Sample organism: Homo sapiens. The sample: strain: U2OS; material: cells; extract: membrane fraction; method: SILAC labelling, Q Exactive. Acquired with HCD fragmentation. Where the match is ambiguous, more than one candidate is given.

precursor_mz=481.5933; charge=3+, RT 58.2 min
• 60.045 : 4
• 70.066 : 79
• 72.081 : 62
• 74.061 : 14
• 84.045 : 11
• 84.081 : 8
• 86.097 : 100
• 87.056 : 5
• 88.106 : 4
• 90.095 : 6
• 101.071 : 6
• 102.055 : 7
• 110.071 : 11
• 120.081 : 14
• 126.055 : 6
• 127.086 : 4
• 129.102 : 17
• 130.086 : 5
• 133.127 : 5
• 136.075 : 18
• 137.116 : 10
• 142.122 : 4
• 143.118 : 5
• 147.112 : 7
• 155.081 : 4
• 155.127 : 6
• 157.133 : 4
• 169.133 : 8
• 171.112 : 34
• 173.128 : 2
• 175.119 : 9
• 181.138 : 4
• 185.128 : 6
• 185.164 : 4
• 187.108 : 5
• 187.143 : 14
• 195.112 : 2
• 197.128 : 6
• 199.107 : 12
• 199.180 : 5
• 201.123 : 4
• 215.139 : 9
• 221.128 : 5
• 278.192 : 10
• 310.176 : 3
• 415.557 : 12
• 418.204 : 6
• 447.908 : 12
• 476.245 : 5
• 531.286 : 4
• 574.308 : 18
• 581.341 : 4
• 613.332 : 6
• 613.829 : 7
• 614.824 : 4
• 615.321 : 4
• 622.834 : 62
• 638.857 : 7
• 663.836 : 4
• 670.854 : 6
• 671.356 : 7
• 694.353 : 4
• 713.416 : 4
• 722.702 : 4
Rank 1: TPPPVKEYLQDR
Confidence: confident, 99%
Modifications: none
Molecular formula: C65H103N17O20
Monoisotopic mass: 1441.7565 Da
Error: +1.1 ppm
Intensity explained: 68%
Cleavages seen: 8 of 11
Observed mass: 1441.758 Da
Residues whose order the peaks leave open: P4-V5, K6-E7, Q10-D11
Annotated peaks: 70.07 [imm P], 72.08 [imm V], 74.06 [a1], 84.05 [imm E-H2O], 84.08 [imm K-NH3], 86.10 [imm L/I], 101.07 [imm Q], 102.06 [imm E], 136.08 [imm Y], 169.13 [int PV-CO], 171.11 [a2], 175.12 [y1], 195.11 [int PP], 197.13 [int PV], 199.11 [b2], 415.56 [y10³⁺], 418.20 [y3], 447.91 [y11³⁺], 476.25 [y7²⁺], 531.29 [y4], 574.31 [y9²⁺], 613.83 [y10-H2O²⁺], 622.83 [y10²⁺], 671.36 [y11²⁺], 694.35 [y5]